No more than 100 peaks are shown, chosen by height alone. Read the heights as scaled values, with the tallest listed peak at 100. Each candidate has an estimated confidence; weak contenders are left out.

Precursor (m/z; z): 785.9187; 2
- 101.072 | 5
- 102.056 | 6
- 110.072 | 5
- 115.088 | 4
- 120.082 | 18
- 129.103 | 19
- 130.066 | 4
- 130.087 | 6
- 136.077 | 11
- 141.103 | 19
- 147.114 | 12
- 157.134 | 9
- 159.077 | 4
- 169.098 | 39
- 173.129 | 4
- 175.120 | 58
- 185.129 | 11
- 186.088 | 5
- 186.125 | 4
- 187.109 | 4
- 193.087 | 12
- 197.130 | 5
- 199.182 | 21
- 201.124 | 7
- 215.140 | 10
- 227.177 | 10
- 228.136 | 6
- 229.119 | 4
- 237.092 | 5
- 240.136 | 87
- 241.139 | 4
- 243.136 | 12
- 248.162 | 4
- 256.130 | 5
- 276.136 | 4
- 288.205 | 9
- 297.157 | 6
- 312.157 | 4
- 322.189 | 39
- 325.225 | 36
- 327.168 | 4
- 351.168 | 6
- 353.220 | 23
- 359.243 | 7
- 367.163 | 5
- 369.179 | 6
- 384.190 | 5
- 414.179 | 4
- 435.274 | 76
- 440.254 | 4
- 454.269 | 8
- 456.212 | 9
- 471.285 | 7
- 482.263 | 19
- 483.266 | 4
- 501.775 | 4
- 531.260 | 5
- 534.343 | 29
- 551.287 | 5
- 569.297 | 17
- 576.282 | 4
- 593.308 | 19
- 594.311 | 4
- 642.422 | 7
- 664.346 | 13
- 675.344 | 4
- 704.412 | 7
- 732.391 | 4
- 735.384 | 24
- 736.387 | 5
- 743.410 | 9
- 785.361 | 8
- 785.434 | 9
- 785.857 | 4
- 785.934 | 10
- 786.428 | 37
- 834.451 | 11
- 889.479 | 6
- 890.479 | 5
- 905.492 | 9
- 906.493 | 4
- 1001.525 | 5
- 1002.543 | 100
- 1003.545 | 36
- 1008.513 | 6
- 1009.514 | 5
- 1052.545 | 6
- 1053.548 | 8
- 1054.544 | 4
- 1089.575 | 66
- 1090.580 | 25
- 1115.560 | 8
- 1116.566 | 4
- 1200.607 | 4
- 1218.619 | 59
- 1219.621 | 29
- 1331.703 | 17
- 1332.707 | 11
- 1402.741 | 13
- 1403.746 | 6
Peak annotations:
175.12 y1 +R
593.31 y5
664.35 y6 +A
735.38 y7 +A
834.45 y8 +V
905.49 y9 +A
1002.54 y10 +P
501.78 y10++
1089.58 y11 +S
1218.62 y12 +E
1331.70 y13 +I
1402.74 y14 +A
169.10 b2 +PA
240.14 b3 +A
353.22 b4 +I
482.26 b5 +E
569.30 b6 +S
576.28 y5-NH3
1200.61 y12-H2O
551.29 b6-H2O
889.48 b10-H2O
141.10 a2
325.23 a4
454.27 a5
157.13 internal AI-CO
185.13 internal AI
215.14 internal IE-CO
243.14 internal IE
256.13 internal SPA
102.06 imm(E)
136.08 imm(Y)
241.14 b3 iso1
483.27 b5 iso1
594.31 y5 iso1
736.39 y7 iso1
890.48 b10-H2O iso1
906.49 y9 iso1
1003.55 y10 iso1
1090.58 y11 iso1
1219.62 y12 iso1
1332.71 y13 iso1
1403.75 y14 iso1
Best match: PAAIESPAVAAPAYSR (secure, 99%)
Mods: none
Chemical formula: C70H111N19O22
Calculated mass: 1569.8151 Da
Matched intensity: 61%
Cleavages seen: 11 of 15
Taxon: Homo sapiens
Measured neutral mass: 1569.823 Da
Order taken from the database: P1-A2, P12-S15

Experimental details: The biological source of the sample is Homo sapiens. Conditions of this sample: material: saliva; clinical group: healthy; fraction: 2. MS2 fragmentation method: HCD.